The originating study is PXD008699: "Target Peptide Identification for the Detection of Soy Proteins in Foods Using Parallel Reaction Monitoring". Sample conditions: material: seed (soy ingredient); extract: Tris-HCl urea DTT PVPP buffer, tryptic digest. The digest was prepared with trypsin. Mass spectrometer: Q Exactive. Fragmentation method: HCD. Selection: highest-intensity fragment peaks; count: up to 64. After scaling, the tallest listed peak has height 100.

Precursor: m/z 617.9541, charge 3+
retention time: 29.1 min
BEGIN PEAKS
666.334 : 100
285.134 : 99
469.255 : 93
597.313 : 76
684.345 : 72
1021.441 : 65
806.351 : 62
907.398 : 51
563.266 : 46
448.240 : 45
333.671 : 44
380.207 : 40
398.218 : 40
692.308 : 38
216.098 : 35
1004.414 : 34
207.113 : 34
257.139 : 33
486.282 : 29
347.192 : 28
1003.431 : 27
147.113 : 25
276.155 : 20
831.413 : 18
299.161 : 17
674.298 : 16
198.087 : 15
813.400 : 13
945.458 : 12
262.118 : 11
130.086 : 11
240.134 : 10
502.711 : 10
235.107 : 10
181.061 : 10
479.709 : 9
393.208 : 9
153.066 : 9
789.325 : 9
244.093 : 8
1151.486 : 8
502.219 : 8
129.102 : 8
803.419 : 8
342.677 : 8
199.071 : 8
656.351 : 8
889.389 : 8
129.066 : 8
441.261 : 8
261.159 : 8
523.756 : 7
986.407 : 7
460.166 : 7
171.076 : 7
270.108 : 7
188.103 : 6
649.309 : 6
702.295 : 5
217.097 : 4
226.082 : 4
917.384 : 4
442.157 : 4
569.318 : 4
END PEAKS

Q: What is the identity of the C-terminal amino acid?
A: Lysine [K].

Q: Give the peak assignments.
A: 147.11 y1, 276.16 y2, 347.19 y3, 448.24 y4, 563.27 y5, 692.31 y6, 806.35 y7, 907.40 y8, 1021.44 y9, 285.13 b2, 398.22 b3, 469.26 b4, 597.31 b5, 299.16 b5^2, 684.35 b6, 342.68 b6^2, 831.41 b7, 945.46 b8, 523.76 b9^2, 129.10 y1-18, 130.09 y1-17, 674.30 y6-18, 789.33 y7-17, 889.39 y8-18, 1003.43 y9-18, 1004.41 y9-17, 502.22 y9-18^2, 502.71 y9-17^2, 1151.49 y10-17, 380.21 b3-18, 666.33 b6-18, 333.67 b6-18^2, 813.40 b7-18, 257.14 a2, 441.26 a4, 569.32 a5, 656.35 a6, 803.42 a7, 188.10 int QS-28, 198.09 int QS-18, 207.11 int SF-28, 216.10 int QS, 217.10 int SF-18, 226.08 int NE-18, 235.11 int SF, 244.09 int NE, 261.16 int FL, 262.12 int FN, 460.17 int TNED

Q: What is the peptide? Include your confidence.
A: HFLAQSFNTNEDTAEK
Match confidence: secure
Next best: none

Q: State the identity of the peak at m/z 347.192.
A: The identity of the m/z 347.192 peak is y3: the last 3 residues (AEK), charge 1+.

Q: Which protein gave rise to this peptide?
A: Glycinin G5 (GY5, P04347), residues 235 to 250 (not unique: other genes encoding it, 1).

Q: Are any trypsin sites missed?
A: There are none.